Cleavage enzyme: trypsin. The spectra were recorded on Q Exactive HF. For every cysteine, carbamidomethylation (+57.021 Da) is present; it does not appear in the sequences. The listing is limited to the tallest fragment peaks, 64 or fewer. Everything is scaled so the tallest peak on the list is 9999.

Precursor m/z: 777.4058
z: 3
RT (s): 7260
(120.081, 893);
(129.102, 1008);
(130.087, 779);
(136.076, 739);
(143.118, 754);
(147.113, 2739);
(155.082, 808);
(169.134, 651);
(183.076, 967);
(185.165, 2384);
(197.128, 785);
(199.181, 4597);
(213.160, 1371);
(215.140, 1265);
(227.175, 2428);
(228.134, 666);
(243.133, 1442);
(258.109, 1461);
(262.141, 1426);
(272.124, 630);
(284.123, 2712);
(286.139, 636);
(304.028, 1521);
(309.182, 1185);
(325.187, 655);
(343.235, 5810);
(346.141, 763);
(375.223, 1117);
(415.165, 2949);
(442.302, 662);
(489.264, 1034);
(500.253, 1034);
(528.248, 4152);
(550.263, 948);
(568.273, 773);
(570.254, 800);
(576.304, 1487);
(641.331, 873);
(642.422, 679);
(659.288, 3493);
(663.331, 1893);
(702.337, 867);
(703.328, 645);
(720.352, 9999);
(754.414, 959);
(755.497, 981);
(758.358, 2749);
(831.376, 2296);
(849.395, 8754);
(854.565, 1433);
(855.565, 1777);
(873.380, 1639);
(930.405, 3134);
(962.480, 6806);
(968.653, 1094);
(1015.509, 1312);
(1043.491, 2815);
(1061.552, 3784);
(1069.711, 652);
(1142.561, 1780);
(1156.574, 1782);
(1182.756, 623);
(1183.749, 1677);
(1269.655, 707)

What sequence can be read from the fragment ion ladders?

The 3+ precursor ion, m/z 777.4058, has neutral mass 2329.196 Da.

y ions, from the C-terminus, starting at water plus a proton (19.018):
y1 147.113: +128.095 = K
y2 262.141: +115.028 = D
y3 375.223: +113.082 = L/I
y4 489.264: +114.041 = N
y5 576.304: +87.040 = S
y6 663.331: +87.027 = S
y7 720.352: +57.021 = G
y8 849.395: +129.043 = E
y9 962.480: +113.085 = L/I
y10 1061.552: +99.072 = V
Whole peptide (MH+) minus the last y ion: 1268.65 = a gap, left open

The b ladder begins at 1.007 (a proton) and is read from the N-terminus:
b2 227.175: +226.168 = maybe L/I + L/I
b? 641.331: +414.156 = a gap, left open
b? 754.414: +113.083 = L/I
b? 1156.574: +402.160 = a gap, left open
b? 1269.655: +113.081 = L/I

The steps fix {226.168}{414.156}L{402.160}LVLEGSSNLDK, where a mass stands for residues that they leave open. Each L may be isoleucine.

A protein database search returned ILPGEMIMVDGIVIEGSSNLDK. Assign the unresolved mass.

The gap of 226.168 is IL, calculated 226.168.
The gap of 414.156 is PGEM, calculated 414.157.
The gap of 402.160 is MVDG, calculated 402.157.
The whole peptide comes to 2329.191 Da, against 2329.196 measured.

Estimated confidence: 0.99
Annotation:
y7: 720.352
y8: 849.395
y9: 962.480
a2: 199.181
internal PGEMI: 528.248
y10: 1061.552
internal PGEMIM: 659.288
internal PGEM: 415.165
y1: 147.113
internal PGE: 284.123
b2: 227.175
internal IV-CO: 185.165
y8-H2O: 831.376
y6: 663.331
b11: 1156.574
y5: 576.304
internal IE: 243.133
y2: 262.141
internal IV: 213.160
internal IE-CO: 215.140
y3: 375.223
y4: 489.264
y1-H2O: 129.102
b7: 754.414
b6: 641.331
y7-H2O: 702.337
internal PG: 155.082
y1-NH3: 130.087
internal MVD: 346.141
b12: 1269.655
internal NL: 228.134
y7-NH3: 703.328
internal DGI: 286.139
internal VDG: 272.124
Likely also present: EAGLNTIVLSLVPVK, 2+, precursor 776.97. Ions: b3 258.109, y3 343.235, y4 442.302, y6 642.422, y7 755.497